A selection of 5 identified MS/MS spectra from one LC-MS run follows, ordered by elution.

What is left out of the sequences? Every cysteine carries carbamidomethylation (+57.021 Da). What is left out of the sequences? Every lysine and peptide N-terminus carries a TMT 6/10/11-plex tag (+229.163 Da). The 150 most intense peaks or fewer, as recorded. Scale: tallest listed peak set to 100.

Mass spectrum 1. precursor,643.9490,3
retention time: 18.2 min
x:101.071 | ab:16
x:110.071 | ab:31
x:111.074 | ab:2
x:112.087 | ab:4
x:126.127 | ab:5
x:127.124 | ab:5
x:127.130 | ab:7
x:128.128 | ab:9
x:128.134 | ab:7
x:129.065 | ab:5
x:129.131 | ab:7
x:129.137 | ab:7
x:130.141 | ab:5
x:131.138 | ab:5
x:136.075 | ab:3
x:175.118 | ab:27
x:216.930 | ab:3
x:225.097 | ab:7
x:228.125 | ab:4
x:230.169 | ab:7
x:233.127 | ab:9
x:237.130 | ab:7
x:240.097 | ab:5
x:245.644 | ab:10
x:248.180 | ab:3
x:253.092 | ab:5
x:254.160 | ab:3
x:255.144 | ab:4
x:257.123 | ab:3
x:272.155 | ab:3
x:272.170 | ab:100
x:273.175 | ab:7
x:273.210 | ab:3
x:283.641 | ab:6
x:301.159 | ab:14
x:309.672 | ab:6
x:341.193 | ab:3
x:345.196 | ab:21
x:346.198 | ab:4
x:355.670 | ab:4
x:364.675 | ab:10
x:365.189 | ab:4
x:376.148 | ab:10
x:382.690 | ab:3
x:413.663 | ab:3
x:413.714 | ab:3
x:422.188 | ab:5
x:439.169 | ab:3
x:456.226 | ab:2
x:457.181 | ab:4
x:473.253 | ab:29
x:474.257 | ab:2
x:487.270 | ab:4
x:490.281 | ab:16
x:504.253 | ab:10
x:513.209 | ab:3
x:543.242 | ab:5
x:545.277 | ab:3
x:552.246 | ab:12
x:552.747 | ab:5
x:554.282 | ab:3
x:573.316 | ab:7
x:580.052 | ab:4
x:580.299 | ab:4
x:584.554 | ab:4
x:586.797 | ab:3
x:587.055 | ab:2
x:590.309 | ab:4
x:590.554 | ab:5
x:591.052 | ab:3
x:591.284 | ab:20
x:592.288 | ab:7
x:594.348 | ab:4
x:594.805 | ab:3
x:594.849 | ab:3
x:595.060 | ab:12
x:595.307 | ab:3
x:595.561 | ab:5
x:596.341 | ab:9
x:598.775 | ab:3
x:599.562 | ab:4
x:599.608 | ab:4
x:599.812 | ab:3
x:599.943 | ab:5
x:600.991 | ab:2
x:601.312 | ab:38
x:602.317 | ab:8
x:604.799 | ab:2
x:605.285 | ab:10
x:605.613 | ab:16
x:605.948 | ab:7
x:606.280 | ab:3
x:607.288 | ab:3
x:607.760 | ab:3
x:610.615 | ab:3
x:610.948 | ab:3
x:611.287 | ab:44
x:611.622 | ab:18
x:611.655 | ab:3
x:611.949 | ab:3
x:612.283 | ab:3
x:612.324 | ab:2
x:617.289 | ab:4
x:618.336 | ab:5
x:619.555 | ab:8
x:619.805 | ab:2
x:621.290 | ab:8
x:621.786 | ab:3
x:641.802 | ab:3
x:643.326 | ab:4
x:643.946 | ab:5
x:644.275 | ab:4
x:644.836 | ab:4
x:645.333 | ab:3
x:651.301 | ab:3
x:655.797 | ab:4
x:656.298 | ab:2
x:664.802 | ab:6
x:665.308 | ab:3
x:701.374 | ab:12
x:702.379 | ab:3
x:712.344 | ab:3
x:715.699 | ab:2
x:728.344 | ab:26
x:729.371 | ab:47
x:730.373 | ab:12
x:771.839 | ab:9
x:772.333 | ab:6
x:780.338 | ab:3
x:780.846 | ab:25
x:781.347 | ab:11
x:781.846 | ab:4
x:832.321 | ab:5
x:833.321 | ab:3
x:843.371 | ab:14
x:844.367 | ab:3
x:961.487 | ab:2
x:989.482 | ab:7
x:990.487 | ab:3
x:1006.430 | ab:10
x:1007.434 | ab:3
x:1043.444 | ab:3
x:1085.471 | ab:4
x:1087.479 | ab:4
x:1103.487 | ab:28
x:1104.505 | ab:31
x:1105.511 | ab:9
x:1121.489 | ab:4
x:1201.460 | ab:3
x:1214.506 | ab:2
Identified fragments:
  175.118 y1
  272.170 y2
  439.169 y3
  413.663 y6^2
  1201.460 y9
  345.196 b1
  473.253 b2
  601.312 b3
  729.371 b4
  989.482 b6
  1104.505 b7
  621.290 b8^2
  664.802 b9^2
  254.160 y2-18
  255.144 y2-17
  341.193 y3-98
  504.253 y4-98
  591.284 y5-98
  728.344 y6-98
  364.675 y6-98^2
  843.371 y7-98
  422.188 y7-98^2
  1006.430 y8-98
  1103.487 y9-98
  552.246 y9-98^2
  456.226 b2-17
  712.344 b4-17
  1087.479 b7-17
  655.797 b9-18^2
  780.846 b11-98^2
  573.316 a3
  701.374 a4
  961.487 a6
  611.287 p-98^3
  643.946 p^3
  225.097 internal HS
  253.092 internal DH
  257.123 internal QQ
  376.148 internal PYD
  513.209 internal PYDH
  101.071 Imm-Q
  110.071 Imm-H
  112.087 Imm-R-17
  136.075 Imm-Y
  230.169 intact tag
  126.127 reporter ion
  127.124 reporter ion
  127.130 reporter ion
  128.128 reporter ion
  128.134 reporter ion
  129.131 reporter ion
  129.137 reporter ion
  130.141 reporter ion
  131.138 reporter ion
  111.074 Imm-H isotope
  273.175 y2 isotope
  346.198 b1 isotope
  474.257 b2 isotope
  552.747 y9-98^2 isotope
  592.288 y5-98 isotope
  602.317 b3 isotope
  611.622 p-98^3 isotope
  621.786 b8^2 isotope
  644.275 p^3 isotope
  656.298 b9-18^2 isotope
  665.308 b9^2 isotope
  702.379 a4 isotope
  730.373 b4 isotope
  781.347 b11-98^2 isotope
  781.846 b11-98^2 2nd isotope
  844.367 y7-98 isotope
  990.487 b6 isotope
  1007.434 y8-98 isotope
  1105.511 b7 isotope
Best candidate: DQQQPYDHSYS(+79.97)PR (very strong)

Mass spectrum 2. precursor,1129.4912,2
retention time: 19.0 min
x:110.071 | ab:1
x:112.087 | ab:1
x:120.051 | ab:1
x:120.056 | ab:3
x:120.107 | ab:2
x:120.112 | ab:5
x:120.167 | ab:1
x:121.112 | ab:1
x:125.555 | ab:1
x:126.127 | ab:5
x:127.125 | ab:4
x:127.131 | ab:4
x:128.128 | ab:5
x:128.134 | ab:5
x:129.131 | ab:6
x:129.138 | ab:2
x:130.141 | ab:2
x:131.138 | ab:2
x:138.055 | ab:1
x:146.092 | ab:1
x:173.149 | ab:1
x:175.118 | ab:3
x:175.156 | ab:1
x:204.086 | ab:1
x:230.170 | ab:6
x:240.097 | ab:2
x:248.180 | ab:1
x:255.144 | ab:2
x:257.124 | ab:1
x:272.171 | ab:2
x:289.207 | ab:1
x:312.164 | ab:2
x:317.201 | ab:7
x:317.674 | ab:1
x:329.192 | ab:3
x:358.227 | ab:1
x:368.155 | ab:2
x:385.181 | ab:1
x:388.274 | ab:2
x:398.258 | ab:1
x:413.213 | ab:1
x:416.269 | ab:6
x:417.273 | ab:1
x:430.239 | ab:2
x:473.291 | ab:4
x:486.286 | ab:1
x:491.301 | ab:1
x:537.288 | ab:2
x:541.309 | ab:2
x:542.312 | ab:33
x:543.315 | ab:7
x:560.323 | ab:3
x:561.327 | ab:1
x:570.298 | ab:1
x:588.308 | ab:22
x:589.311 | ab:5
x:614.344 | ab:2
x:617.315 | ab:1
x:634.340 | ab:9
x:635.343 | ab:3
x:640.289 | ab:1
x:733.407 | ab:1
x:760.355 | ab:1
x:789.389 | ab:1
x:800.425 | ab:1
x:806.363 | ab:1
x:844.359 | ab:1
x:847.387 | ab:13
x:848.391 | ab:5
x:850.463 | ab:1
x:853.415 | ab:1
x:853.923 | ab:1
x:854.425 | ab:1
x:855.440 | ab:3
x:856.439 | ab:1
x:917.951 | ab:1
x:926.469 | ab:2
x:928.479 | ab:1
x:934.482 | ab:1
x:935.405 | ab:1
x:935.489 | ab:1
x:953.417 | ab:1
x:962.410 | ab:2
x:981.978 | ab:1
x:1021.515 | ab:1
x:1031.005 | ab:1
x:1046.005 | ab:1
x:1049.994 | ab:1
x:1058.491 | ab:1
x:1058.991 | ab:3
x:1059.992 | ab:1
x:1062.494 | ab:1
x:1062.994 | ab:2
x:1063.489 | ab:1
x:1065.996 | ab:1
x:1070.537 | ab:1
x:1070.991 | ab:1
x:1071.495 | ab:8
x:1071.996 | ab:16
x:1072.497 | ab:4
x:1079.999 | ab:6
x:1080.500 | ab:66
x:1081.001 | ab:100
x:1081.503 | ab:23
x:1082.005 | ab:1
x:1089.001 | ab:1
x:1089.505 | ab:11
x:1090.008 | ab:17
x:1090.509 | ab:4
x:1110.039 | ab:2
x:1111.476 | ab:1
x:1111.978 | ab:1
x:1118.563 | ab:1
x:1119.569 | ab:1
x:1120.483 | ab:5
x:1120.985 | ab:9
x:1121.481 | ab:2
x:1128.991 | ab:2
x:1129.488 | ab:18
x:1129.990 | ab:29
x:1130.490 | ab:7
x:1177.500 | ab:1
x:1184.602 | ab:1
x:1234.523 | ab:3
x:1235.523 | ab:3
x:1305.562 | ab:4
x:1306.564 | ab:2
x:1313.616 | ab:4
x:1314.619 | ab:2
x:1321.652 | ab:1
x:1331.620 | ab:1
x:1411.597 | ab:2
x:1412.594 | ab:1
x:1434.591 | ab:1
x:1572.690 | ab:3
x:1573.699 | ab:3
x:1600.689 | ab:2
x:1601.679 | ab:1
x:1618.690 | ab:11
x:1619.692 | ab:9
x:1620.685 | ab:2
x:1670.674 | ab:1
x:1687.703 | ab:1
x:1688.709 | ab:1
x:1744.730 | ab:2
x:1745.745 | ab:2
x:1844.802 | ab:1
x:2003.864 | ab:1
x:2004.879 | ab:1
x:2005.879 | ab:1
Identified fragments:
  175.118 y1
  272.171 y2
  329.192 y3
  430.239 y4
  588.308 y6
  760.355 y8
  847.387 y9
  962.410 y10
  1177.500 y12
  1234.523 y13
  1305.562 y14
  1618.690 y17
  317.201 b1
  416.269 b2
  473.291 b3
  640.289 b4
  953.417 b7
  1411.597 b12
  1670.674 b15
  255.144 y2-17
  312.164 y3-17
  413.213 y4-17
  570.298 y6-18
  1600.689 y17-18
  1687.703 y18-98
  844.359 y18-98^2
  1744.730 y19-98
  398.258 b2-18
  542.312 b4-98
  806.363 b6-18
  855.440 b7-98
  935.405 b7-18
  926.469 b8-98
  1070.537 b10-98
  1313.616 b12-98
  1572.690 b15-98
  289.207 a1
  388.274 a2
  1080.500 p-98^2
  1120.483 p-18^2
  1120.985 p-17^2
  1129.488 p^2
  112.087 Imm-R-17
  230.170 intact tag
  126.127 reporter ion
  127.125 reporter ion
  127.131 reporter ion
  128.128 reporter ion
  128.134 reporter ion
  129.131 reporter ion
  129.138 reporter ion
  130.141 reporter ion
  131.138 reporter ion
  417.273 b2 isotope
  543.315 b4-98 isotope
  589.311 y6 isotope
  848.391 y9 isotope
  856.439 b7-98 isotope
  1081.001 p-98^2 isotope
  1081.503 p-98^2 2nd isotope
  1082.005 p-98^2 3rd isotope
  1121.481 p-17^2 isotope
  1129.990 p^2 isotope
  1130.490 p^2 2nd isotope
  1235.523 y13 isotope
  1306.564 y14 isotope
  1314.619 b12-98 isotope
  1412.594 b12 isotope
  1573.699 b15-98 isotope
  1601.679 y17-18 isotope
  1619.692 y17 isotope
  1620.685 y17 2nd isotope
  1688.709 y18-98 isotope
  1745.745 y19-98 isotope
Best candidate: SVGS(+79.97)PSEAGSQDSGDGTTGPR (very strong)

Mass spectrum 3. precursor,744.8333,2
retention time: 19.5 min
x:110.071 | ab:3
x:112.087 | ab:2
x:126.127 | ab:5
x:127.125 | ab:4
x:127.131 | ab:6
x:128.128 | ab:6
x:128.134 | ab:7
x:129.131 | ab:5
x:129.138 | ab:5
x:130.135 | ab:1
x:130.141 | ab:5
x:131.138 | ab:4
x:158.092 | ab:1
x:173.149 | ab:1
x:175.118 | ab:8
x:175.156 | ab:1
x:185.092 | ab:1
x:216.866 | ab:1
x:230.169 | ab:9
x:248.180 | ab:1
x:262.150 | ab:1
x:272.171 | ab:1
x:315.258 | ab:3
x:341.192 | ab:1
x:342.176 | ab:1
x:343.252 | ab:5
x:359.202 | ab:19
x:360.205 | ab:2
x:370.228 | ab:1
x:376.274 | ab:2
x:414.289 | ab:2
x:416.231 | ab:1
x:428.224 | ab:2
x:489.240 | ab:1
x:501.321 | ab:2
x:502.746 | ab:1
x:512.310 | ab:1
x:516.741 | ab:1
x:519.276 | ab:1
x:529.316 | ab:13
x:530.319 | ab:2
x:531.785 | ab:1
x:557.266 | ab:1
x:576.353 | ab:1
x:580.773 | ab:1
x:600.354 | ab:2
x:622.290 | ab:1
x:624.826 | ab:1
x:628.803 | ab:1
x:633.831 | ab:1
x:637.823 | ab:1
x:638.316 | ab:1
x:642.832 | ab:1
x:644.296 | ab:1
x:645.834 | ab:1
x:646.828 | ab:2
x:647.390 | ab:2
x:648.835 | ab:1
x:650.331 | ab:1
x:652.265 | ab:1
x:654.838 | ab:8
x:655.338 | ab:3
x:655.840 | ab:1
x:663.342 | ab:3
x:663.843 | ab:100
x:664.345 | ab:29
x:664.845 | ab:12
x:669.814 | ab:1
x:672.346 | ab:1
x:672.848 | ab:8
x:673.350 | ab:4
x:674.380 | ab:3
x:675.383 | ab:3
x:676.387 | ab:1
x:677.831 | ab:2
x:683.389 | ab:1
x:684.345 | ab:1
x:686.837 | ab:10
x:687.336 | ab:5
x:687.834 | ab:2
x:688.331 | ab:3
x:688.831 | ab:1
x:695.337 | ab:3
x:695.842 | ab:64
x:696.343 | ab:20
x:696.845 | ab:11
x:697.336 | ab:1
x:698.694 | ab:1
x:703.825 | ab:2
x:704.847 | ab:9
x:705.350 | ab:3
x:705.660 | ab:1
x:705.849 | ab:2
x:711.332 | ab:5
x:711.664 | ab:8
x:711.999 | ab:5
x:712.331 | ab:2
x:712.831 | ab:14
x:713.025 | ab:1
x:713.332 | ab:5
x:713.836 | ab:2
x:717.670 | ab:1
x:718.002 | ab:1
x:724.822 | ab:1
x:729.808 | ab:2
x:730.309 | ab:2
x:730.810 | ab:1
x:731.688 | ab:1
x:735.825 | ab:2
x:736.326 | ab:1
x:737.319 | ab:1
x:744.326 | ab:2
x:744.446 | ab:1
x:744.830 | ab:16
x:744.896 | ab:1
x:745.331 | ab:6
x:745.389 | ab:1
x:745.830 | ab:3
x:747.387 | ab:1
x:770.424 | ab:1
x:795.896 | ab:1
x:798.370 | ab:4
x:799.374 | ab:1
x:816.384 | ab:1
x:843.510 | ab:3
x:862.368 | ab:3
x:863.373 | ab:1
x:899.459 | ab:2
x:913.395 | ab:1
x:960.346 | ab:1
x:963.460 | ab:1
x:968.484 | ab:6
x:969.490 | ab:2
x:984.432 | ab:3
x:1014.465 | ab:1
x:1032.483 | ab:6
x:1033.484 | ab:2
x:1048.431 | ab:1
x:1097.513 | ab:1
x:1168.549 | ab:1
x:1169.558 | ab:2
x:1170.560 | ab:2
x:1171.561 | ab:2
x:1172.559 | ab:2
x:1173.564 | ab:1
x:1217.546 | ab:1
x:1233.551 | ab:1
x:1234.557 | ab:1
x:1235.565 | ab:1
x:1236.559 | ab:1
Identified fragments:
  175.118 y1
  262.150 y2
  359.202 y3
  960.346 y8
  343.252 b1
  414.289 b2
  529.316 b3
  600.354 b4
  747.387 b5
  963.460 b7
  158.092 y1-17
  341.192 y3-18
  342.176 y3-17
  428.224 y4-98
  557.266 y5-98
  644.296 y6-98
  862.368 y8-98
  1048.431 y10-98
  683.389 b5-64
  770.424 b6-64
  899.459 b7-64
  1032.483 b8-98
  315.258 a1
  501.321 a3
  695.842 p-98^2
  712.831 p-64^2
  735.825 p-18^2
  744.830 p^2
  112.087 Imm-R-17
  230.169 intact tag
  126.127 reporter ion
  127.125 reporter ion
  127.131 reporter ion
  128.128 reporter ion
  128.134 reporter ion
  129.131 reporter ion
  129.138 reporter ion
  130.135 reporter ion
  130.141 reporter ion
  131.138 reporter ion
  360.205 y3 isotope
  530.319 b3 isotope
  696.343 p-98^2 isotope
  696.845 p-98^2 2nd isotope
  713.332 p-64^2 isotope
  713.836 p-64^2 2nd isotope
  736.326 p-18^2 isotope
  745.331 p^2 isotope
  745.830 p^2 2nd isotope
  863.373 y8-98 isotope
  1033.484 b8-98 isotope
Best candidate: LADAM(+15.99)SES(+79.97)PSR (very strong)

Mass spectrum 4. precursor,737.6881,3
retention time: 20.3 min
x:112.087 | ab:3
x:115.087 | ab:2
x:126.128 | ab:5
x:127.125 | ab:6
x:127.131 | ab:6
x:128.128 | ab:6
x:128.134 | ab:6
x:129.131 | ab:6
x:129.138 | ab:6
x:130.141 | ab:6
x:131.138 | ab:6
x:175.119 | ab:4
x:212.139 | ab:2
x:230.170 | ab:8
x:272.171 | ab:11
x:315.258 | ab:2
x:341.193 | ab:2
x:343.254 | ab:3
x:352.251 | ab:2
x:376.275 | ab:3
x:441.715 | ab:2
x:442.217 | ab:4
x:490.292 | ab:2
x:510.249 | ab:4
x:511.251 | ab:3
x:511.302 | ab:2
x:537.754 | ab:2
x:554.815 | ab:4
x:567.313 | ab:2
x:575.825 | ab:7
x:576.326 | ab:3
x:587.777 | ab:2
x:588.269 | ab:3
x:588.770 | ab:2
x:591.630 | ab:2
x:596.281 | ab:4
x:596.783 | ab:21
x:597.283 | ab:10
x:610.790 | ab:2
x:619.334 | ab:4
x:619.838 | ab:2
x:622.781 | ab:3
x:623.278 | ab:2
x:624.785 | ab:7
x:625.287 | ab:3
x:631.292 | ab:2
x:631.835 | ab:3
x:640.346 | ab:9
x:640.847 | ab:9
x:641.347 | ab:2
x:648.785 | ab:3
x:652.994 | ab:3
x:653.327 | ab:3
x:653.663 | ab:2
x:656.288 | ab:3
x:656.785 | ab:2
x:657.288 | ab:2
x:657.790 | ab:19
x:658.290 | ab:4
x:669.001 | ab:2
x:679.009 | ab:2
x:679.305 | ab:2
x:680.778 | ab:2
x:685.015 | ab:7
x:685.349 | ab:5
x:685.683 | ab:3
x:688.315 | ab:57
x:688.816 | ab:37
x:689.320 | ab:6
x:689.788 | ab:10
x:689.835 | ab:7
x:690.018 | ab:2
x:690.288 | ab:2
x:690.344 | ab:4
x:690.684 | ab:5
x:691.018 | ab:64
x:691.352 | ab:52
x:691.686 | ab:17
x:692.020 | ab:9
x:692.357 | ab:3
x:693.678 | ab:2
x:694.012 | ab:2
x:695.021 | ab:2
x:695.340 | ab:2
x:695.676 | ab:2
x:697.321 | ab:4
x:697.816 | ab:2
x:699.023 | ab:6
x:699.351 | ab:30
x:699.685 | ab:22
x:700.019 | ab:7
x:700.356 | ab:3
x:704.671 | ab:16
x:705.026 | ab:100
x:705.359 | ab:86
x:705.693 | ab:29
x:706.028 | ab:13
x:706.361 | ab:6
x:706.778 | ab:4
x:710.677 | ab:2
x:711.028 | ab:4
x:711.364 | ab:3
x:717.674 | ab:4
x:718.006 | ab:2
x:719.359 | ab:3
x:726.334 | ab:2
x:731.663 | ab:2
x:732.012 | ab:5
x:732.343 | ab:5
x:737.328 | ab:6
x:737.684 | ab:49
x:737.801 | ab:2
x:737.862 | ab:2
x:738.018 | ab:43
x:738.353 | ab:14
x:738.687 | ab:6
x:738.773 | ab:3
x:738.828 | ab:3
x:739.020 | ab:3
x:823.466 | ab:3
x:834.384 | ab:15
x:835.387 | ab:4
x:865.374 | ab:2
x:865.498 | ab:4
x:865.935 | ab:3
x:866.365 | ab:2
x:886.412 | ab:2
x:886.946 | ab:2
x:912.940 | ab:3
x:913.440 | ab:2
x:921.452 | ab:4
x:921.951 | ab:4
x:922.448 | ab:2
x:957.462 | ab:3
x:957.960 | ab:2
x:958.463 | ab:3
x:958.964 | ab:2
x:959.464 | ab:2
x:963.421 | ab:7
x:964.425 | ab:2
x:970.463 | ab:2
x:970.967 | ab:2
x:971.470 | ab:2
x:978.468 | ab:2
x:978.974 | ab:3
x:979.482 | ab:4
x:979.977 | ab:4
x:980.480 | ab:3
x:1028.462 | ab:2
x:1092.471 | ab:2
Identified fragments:
  175.119 y1
  272.171 y2
  343.254 b1
  719.359 b4
  834.384 b5
  963.421 b6
  1092.471 b7
  624.785 b8^2
  886.946 b13^2
  341.193 y3-98
  865.498 y8-98
  511.302 y9-98^2
  575.825 y10-98^2
  640.346 y11-98^2
  921.452 b14-98^2
  315.258 a1
  705.026 p-98^3
  732.012 p-17^3
  737.684 p^3
  112.087 Imm-R-17
  230.170 intact tag
  126.128 reporter ion
  127.125 reporter ion
  127.131 reporter ion
  128.128 reporter ion
  128.134 reporter ion
  129.131 reporter ion
  129.138 reporter ion
  130.141 reporter ion
  131.138 reporter ion
  576.326 y10-98^2 isotope
  625.287 b8^2 isotope
  640.847 y11-98^2 isotope
  641.347 y11-98^2 2nd isotope
  705.359 p-98^3 isotope
  705.693 p-98^3 2nd isotope
  706.028 p-98^3 3rd isotope
  732.343 p-17^3 isotope
  738.018 p^3 isotope
  738.353 p^3 2nd isotope
  738.687 p^3 3rd isotope
  835.387 b5 isotope
  921.951 b14-98^2 isotope
  922.448 b14-98^2 2nd isotope
  964.425 b6 isotope
Best candidate: LSCEDEERPIASRS(+79.97)PR (very strong)

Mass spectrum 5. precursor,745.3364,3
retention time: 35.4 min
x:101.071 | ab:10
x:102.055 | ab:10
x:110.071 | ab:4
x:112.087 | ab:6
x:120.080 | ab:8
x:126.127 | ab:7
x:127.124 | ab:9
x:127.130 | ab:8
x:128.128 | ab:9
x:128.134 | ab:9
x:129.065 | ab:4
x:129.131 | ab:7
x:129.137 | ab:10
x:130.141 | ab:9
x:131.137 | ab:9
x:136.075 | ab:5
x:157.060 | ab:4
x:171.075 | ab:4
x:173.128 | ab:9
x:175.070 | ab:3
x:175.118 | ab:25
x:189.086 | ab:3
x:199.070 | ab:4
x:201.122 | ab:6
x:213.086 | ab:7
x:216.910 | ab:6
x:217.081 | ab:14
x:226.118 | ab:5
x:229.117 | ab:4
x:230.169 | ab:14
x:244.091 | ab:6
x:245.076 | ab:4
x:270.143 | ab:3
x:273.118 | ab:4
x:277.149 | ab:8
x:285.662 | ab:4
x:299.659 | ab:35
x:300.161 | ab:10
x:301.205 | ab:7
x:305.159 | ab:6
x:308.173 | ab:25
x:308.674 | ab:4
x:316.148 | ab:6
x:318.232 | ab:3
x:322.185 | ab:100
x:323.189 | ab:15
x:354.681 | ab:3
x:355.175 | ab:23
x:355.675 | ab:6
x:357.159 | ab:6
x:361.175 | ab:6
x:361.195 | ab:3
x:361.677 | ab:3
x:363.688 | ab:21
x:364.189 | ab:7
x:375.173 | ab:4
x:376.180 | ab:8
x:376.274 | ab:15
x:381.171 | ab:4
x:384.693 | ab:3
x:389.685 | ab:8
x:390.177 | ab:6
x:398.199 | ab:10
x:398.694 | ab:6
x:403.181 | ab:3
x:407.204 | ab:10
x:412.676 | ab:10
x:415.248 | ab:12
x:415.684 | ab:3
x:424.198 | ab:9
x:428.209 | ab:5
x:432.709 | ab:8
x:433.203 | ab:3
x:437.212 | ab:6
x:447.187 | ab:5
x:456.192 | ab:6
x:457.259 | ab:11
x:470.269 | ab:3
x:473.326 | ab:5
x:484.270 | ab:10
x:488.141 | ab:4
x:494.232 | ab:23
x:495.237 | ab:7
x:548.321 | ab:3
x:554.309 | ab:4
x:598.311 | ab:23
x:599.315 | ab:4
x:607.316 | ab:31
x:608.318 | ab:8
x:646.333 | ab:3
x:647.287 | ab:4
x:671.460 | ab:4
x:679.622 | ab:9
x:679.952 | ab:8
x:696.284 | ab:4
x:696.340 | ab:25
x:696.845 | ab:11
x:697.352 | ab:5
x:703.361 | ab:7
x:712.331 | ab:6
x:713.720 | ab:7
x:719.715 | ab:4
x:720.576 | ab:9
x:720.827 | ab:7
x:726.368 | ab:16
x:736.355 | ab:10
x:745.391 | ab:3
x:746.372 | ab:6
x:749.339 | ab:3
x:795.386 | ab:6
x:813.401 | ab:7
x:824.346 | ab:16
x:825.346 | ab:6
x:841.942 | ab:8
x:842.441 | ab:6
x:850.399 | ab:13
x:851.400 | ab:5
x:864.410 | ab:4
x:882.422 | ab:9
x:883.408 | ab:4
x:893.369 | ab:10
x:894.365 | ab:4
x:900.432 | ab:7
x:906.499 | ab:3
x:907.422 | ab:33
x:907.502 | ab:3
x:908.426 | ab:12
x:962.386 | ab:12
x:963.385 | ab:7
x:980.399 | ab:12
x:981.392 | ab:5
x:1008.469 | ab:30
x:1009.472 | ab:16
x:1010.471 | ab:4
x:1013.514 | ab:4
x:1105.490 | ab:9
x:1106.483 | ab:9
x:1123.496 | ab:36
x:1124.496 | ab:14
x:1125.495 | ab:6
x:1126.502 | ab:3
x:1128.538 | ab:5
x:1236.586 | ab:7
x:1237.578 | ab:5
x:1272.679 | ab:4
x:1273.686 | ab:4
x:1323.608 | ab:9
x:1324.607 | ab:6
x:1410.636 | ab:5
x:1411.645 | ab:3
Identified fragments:
  175.118 y1
  322.185 y2
  437.212 y3
  494.232 y4
  607.316 y5
  736.355 y6
  850.399 y7
  907.422 y8
  1008.469 y9
  1123.496 y10
  1236.586 y11
  1323.608 y12
  1410.636 y13
  301.205 b1
  415.248 b2
  696.284 b4
  824.346 b5
  305.159 y2-17
  1105.490 y10-18
  484.270 b3-98
  598.311 b4-98
  726.368 b5-98
  813.401 b6-98
  893.369 b6-18
  900.432 b7-98
  980.399 b7-18
  1013.514 b8-98
  1128.538 b9-98
  157.060 internal SS-18
  173.128 internal SL-28
  175.070 internal SS
  189.086 internal DT-28
  199.070 internal DT-18
  201.122 internal SL
  217.081 internal DT
  229.117 internal LD
  244.091 internal NE
  273.118 internal TGN
  316.148 internal SLD
  403.181 internal SSLD
  433.203 internal LGDF
  101.071 Imm-Q
  102.055 Imm-E
  112.087 Imm-R-17
  120.080 Imm-F
  230.169 intact tag
  126.127 reporter ion
  127.124 reporter ion
  127.130 reporter ion
  128.128 reporter ion
  128.134 reporter ion
  129.131 reporter ion
  129.137 reporter ion
  130.141 reporter ion
  131.137 reporter ion
  323.189 y2 isotope
  495.237 y4 isotope
  599.315 b4-98 isotope
  608.318 y5 isotope
  825.346 b5 isotope
  851.400 y7 isotope
  894.365 b6-18 isotope
  908.426 y8 isotope
  1009.472 y9 isotope
  1010.471 y9 2nd isotope
  1124.496 y10 isotope
  1125.495 y10 2nd isotope
  1126.502 y10 3rd isotope
  1324.607 y12 isotope
  1411.645 y13 isotope
Best candidate: ANS(+79.97)NQSSLDTGNELGDFR (very strong)

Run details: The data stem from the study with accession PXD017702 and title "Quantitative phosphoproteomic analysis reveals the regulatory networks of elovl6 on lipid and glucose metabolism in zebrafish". The analysed material came from Danio rerio. Sample conditions: material: liver; extract: IMAC phosphopeptide enrichment; tmt mix: wild type and elovl6 knockout livers. Proteins were cut into peptides with trypsin. Fragmentation: HCD; instrument: Q Exactive Plus.